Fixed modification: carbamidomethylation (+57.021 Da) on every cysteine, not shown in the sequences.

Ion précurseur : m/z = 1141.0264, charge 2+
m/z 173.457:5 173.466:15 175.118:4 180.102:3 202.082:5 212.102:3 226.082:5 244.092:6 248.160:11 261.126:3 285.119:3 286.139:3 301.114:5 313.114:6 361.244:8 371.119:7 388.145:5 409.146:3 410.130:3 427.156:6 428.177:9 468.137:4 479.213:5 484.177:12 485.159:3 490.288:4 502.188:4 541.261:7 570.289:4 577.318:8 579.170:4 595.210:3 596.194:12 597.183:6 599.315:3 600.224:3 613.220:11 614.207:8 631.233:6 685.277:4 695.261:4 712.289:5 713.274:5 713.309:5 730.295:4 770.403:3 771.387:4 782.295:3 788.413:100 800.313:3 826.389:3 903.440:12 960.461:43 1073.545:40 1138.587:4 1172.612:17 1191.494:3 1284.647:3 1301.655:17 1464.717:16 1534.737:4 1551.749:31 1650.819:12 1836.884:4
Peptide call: ENSNGEVSYEVLGDPNSEITK, probability 99%
Modified residues: none
Theoretical neutral mass: 2280.0394 Da
Error: -0.5 ppm
Bonds covered: 16 of 20
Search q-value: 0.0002
Precursor neutral mass: 2280.038 Da
Residues whose order the peaks leave open: E1-N2, S3-N4, P15-N16, T20-K21
Marked peaks:
202.082: int(NS)
212.102: int(PN)
226.082: b(2)-H2O
244.092: b(2)
248.160: y(2)
286.139: int(GEV)
301.114: int(NGE)
313.114: b(3)-H2O
361.244: y(3)
388.145: int(SNGE)
427.156: b(4)-H2O
428.177: int(PNSE)
479.213: int(EVSY)
484.177: b(5)-H2O
485.159: b(5)-NH3
490.288: y(4)
502.188: b(5)
541.261: int(PNSEI)
577.318: y(5)
613.220: b(6)-H2O
614.207: b(6)-NH3
631.233: b(6)
712.289: b(7)-H2O
713.274: b(7)-NH3
730.295: b(7)
770.403: y(7)-H2O
771.387: y(7)-NH3
788.413: y(7)
903.440: y(8)
960.461: y(9)
1073.545: y(10)
1172.612: y(11)
1301.655: y(12)
1464.717: y(13)
1534.737: y(14)-NH3
1551.749: y(14)
1650.819: y(15)
1836.884: y(17)

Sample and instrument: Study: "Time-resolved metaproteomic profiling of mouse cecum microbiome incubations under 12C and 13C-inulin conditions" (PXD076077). Proteolytic enzyme: trypsin. Fragment spectra were generated by HCD and measured on Orbitrap Fusion.